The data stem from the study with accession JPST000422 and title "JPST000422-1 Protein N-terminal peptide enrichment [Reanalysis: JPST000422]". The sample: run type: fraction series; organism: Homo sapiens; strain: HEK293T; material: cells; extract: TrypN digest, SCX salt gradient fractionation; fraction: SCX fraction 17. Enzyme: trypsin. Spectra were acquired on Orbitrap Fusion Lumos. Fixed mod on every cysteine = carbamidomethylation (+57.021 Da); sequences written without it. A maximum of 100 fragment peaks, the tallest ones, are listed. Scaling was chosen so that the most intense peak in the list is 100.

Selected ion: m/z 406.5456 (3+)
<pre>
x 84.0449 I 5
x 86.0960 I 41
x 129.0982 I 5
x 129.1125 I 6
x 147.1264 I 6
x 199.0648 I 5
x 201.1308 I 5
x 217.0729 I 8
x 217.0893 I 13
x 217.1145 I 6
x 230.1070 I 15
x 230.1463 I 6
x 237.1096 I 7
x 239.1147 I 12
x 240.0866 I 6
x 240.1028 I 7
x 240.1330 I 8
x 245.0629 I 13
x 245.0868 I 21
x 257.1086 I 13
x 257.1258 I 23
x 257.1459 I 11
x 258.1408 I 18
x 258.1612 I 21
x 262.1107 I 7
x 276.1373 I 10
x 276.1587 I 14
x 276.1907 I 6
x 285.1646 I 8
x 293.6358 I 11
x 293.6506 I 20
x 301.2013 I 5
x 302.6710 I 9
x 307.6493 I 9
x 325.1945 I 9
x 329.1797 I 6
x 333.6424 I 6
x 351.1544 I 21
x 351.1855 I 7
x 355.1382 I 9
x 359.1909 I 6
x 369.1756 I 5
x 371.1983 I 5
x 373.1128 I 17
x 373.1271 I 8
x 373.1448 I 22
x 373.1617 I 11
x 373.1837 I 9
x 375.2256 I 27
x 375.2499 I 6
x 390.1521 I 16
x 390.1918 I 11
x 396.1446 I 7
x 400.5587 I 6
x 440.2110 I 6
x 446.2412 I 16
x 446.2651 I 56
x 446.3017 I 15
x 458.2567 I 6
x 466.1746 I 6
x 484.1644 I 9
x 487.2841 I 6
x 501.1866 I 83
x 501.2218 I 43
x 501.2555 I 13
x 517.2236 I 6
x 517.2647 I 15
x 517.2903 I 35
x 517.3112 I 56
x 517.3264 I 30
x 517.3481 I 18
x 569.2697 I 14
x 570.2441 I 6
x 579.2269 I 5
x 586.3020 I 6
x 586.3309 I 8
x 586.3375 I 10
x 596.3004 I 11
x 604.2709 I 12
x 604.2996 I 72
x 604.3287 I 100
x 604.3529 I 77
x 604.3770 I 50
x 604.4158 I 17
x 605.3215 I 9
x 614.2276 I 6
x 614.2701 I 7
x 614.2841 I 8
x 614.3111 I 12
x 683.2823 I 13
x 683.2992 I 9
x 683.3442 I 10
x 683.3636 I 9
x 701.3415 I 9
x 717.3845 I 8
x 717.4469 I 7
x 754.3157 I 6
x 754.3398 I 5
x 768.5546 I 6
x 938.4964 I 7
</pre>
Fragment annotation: {"y6": 604.3287, "b4": 501.1866, "y4": 446.2651, "imm. L/I": 86.0960, "y5": 517.2903, "y3": 375.2256, "b2": 245.0868, "y2-H2O": 258.1408, "y2": 276.1587, "a2": 217.0893, "b6-H2O": 683.2992, "b3-H2O": 355.1382, "y6^2": 302.6710, "b4-NH3": 484.1644, "b6": 701.3415, "b3": 373.1271, "y6-H2O": 586.3309, "b5": 614.2841, "y7": 717.4469, "y9^2": 487.2841, "int(QIS)": 329.1797, "int(AAVE)": 371.1983, "b7-H2O": 754.3398, "imm. E-H2O": 84.0449}
Interpretation: DEQQISAAVEK (0.99)
PTMs: none
Calculated monoisotopic mass: 1216.5935 Da
Precursor mass error: +17.6 ppm
Intensity explained: 33%
Cleavages seen: 8 of 10
Measured neutral mass: 1216.615 Da
Order taken from the database: D1-E2, E10-K11